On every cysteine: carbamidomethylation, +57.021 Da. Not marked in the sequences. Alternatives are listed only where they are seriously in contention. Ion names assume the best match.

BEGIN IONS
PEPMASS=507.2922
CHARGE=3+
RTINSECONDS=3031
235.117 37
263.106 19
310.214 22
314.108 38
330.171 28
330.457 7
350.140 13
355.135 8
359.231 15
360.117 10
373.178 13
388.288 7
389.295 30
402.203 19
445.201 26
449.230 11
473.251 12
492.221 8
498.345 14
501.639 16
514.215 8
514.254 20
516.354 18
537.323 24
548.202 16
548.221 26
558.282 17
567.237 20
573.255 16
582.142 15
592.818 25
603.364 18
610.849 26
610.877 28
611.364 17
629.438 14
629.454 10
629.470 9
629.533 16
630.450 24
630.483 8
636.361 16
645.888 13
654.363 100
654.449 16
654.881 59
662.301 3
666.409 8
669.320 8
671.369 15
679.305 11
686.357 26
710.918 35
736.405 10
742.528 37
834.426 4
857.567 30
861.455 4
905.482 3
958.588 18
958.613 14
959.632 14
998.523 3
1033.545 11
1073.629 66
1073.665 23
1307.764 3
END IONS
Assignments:
  654.363 y11++
  1073.629 y9
  742.528 y6
  710.918 y12++
  857.567 y7
  610.849 y10++
  537.323 y9++
  958.588 y8
  516.354 y4
  498.345 y4-H2O
  629.438 y5
  388.288 y3
Interpretation: VLSFDTDLLQLKK
Conf.: 0.90
Close rivals: -
Modifications: none; Formula: C70H118N16O21; Theoretical neutral mass: 1518.8657 Da; Precursor mass error: -7.2 ppm; Share of listed intensity explained: 31%; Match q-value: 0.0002; Stretches of unproven order: L11-K13

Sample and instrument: Sample from Arabidopsis thaliana. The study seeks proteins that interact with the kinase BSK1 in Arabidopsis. Sample details: material: seedlings; time: 10 days; extract: anti-GFP immunoprecipitation. Peptides were generated by digestion with trypsin. Note that the data were acquired on timsTOF Pro with CID fragmentation.